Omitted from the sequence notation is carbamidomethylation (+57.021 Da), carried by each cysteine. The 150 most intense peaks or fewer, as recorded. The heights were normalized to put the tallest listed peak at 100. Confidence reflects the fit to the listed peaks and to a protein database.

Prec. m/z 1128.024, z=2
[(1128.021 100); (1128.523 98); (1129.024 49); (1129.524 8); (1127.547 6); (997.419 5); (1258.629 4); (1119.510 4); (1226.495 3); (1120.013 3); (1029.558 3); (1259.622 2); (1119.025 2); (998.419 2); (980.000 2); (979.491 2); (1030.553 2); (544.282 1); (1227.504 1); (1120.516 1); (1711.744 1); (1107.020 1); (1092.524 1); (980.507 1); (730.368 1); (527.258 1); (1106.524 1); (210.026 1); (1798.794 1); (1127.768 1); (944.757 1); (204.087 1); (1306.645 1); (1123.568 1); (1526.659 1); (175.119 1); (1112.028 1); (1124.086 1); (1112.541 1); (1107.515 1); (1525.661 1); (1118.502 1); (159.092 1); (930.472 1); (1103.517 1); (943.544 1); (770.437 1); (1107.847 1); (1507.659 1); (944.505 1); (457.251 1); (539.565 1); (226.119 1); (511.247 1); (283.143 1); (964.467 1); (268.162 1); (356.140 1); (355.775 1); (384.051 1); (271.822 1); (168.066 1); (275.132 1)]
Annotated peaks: 175.119 y1 +R, 457.251 y4 +PQG, 544.282 y5 +S, 730.368 y6 +W, 930.472 y8 +TV, 1029.558 y9 +V, 1258.629 y11 +ND, 997.419 b7, 1226.495 b9 +ND, 1525.661 b12 +VTV, 1711.744 b13 +W, 1798.794 b14 +S, 527.258 y5-NH3, 1507.659 b12-H2O, 1119.025 precursor-H2O 2+, 1119.510 precursor-NH3 2+, 1128.021 precursor 2+, 226.119 int. PQ, 283.143 int. PQG, 159.092 immonium W, 998.419 b7 iso1, 1030.553 y9 iso1, 1120.013 precursor-NH3 2+ iso1, 1120.516 precursor-NH3 2+ iso2, 1128.523 precursor 2+ iso1, 1129.024 precursor 2+ iso2, 1129.524 precursor 2+ iso3, 1227.504 b9 iso1, 1259.622 y11 iso1, 1526.659 b12 iso1
First choice: [Acetyl]-MFRNQYDNDVTVWSPQGR (prob. 90%)
Cleavages seen: 7 of 17
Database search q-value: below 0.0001
Protein match: Proteasome subunit alpha type-1 (Psma1, Q9R1P4)
Residues: 1-18
Precursor neutral mass: 2254.033 Da

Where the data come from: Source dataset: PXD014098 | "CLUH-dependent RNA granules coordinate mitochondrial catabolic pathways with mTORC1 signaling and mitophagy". The sample originates from Mus musculus. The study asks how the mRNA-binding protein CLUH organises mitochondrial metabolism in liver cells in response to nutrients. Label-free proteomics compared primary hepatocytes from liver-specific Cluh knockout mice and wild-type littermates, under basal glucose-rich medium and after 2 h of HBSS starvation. Proteins extracted in 4% SDS, acetone precipitated, reduced/alkylated, LysC/trypsin digested, SDB-RPS StageTip desalted; Easy nLC 1000 with 50 cm C18 column, 240 min gradient, Q Exactive Plus DDA top10 HCD; MaxQuant LFQ. The sample: material: primary hepatocytes; genotype: liver-specific Cluh knockout. Protease for the digest: trypsin. For these spectra the fragmentation method was HCD.